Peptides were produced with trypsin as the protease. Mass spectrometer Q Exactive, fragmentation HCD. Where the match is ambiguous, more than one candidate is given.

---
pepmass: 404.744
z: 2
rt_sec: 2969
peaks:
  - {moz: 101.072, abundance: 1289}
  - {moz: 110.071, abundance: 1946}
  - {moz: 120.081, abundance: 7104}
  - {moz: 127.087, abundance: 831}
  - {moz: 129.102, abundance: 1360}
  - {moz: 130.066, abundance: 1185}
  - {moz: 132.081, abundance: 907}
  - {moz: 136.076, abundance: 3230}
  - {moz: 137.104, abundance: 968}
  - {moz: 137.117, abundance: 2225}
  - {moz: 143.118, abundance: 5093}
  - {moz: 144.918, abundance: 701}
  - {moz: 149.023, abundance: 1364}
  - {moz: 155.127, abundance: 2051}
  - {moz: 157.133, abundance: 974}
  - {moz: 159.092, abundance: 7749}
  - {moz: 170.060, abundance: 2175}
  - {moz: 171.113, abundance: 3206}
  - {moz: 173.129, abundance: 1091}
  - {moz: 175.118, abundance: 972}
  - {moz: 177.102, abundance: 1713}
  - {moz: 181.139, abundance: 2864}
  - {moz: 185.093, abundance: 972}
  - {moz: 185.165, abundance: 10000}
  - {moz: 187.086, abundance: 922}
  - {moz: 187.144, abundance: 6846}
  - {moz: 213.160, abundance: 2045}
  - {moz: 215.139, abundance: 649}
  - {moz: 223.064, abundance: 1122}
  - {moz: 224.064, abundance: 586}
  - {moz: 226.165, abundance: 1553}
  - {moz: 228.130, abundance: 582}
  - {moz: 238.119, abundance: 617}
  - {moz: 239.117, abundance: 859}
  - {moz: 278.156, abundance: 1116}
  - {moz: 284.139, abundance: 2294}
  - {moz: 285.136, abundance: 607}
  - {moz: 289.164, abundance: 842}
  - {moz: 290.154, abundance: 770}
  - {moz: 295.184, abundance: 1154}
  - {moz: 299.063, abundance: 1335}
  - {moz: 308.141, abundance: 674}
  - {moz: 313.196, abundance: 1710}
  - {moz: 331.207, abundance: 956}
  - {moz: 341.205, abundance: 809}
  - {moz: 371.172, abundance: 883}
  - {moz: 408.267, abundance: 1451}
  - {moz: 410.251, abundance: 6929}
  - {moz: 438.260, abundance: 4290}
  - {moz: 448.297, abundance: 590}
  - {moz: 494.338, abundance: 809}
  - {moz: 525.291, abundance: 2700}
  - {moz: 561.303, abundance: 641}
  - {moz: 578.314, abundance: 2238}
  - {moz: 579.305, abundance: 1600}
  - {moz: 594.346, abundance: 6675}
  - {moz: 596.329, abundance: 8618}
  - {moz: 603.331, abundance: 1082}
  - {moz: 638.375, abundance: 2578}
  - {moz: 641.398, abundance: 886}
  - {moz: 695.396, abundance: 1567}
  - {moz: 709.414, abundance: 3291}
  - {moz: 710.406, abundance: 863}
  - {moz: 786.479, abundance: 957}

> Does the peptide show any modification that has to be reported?
Yes, record a heavy SILAC label on K7.

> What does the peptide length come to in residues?
It has 7 residues.

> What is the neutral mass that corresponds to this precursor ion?
Multiplying (m/z − 1.00728) by 2 gives a neutral mass of 807.473 Da.

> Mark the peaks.
a2 185.165; y5 596.329; imm. W 159.092; y4 410.251; y5-H2O 578.314; y1-H2O 137.117; y1 155.127; b2 213.160; y3 313.196; y5-NH3 579.305; y6 695.396; y2 226.165; y3-H2O 295.184; int(WPS) 371.172; y5-NH3++ 290.154

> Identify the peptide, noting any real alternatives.
LVWPSAK[Label:13C(6)15N(2)] [almost certain, 99%]

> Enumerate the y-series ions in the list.
y1, y2, y3, y4, y5 and y6.

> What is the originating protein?
MMS19 nucleotide excision repair protein homolog (MMS19, Q96T76), residues 367 to 373.

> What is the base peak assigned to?
The peak at m/z 185.165 is the ion a2, which here means the first 2 residues (LV), charge 1+, minus CO.